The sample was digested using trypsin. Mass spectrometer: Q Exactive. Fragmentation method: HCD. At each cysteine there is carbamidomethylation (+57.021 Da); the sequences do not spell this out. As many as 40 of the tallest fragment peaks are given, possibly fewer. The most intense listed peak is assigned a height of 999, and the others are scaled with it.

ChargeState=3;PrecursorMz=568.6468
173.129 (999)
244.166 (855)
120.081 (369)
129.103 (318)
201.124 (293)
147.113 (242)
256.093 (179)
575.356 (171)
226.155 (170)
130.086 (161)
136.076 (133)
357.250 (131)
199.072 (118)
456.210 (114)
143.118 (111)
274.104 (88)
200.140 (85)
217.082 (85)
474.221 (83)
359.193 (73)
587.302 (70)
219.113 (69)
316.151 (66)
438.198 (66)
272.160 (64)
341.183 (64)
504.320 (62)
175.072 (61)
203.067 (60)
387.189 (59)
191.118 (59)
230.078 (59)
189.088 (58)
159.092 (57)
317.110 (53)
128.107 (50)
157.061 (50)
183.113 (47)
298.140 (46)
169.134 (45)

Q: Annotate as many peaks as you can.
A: 120.08 is immonium F | 129.10 is y1-H2O | 130.09 is y1-NH3 | 147.11 is y1 | 173.13 is a2 | 175.07 is int SD-CO | 183.11 is b2-H2O | 189.09 is int DT-CO | 191.12 is int AF-CO | 199.07 is int DT-H2O | 201.12 is b2 | 203.07 is int SD | 217.08 is int DT | 219.11 is int AF | 226.16 is y2-H2O | 230.08 is int DN | 244.17 is y2 | 256.09 is int DTG-H2O | 272.16 is int TGI | 274.10 is int DTG | 298.14 is b3-H2O | 316.15 is b3 | 317.11 is int SDN | 357.25 is y3 | 387.19 is int LDTG | 456.21 is b5-H2O | 474.22 is b5 | 504.32 is y4 | 575.36 is y5 | 587.30 is b6

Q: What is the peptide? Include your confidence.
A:
#1 SLDTGIISDNIAFLPK	0.99